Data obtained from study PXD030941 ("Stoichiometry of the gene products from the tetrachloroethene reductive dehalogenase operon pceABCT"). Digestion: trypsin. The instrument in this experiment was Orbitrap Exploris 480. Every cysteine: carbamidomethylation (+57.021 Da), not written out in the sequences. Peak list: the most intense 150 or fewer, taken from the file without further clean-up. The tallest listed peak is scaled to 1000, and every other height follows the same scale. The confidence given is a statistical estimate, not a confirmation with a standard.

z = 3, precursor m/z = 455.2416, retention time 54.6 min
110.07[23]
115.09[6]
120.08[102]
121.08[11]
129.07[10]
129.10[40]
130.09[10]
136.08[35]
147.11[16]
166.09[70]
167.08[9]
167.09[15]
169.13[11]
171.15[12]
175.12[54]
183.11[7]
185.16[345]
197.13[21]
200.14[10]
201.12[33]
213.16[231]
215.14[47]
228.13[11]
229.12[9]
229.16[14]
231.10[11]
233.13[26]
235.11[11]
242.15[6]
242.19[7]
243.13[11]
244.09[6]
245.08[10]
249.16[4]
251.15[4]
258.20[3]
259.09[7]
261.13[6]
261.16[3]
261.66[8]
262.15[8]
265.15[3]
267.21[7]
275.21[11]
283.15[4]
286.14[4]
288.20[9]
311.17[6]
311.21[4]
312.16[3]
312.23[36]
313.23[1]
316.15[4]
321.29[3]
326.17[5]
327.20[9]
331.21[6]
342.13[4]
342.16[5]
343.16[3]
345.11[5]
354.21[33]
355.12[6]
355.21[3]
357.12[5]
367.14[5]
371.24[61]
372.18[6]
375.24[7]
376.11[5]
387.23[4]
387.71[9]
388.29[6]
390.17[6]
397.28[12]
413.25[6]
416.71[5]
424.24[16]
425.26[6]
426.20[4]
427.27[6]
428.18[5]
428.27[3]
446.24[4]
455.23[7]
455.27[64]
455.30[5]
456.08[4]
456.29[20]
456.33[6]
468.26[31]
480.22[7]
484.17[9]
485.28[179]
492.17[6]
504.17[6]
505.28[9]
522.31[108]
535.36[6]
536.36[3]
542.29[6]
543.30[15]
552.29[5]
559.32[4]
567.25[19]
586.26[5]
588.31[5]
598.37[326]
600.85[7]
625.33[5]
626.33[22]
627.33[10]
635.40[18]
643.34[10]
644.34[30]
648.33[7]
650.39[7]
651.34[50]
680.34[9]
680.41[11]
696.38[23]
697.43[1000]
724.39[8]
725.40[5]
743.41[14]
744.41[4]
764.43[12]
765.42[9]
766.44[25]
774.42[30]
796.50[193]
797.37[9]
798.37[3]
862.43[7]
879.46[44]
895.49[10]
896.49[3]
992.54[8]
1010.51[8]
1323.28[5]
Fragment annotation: 147.11 is y1, 275.21 is y2, 388.29 is y3, 535.36 is y4, 650.39 is y5, 765.42 is y6, 879.46 is y7, 992.54 is y8, 243.13 is b2, 372.18 is b3, 129.10 is y1-H2O, 130.09 is y1-NH3, 862.43 is y7-NH3, 552.29 is y9-H2O++, 215.14 is a2, 120.08 is Imm-F, 121.08 is Imm-F M+1, 536.36 is y4 M+1
Sequence: LEEINDDFLKK
Probability correct: 0.90
Modifications: none
Theoretical neutral mass: 1362.7031 Da
Matched intensity: 8%
Cleavages seen: 9 of 10
Stretches of unproven order: L1-E2
Apparently also in the isolation window: VEGADEMIPHIR/3 at m/z 456.23, with 175.12 is y1, 229.12 is b2, 286.14 is b3, 288.20 is y2, 425.26 is y3, 522.31 is y4, 635.40 is y5, 766.44 is y6, 895.49 is y7, 1010.51 is y8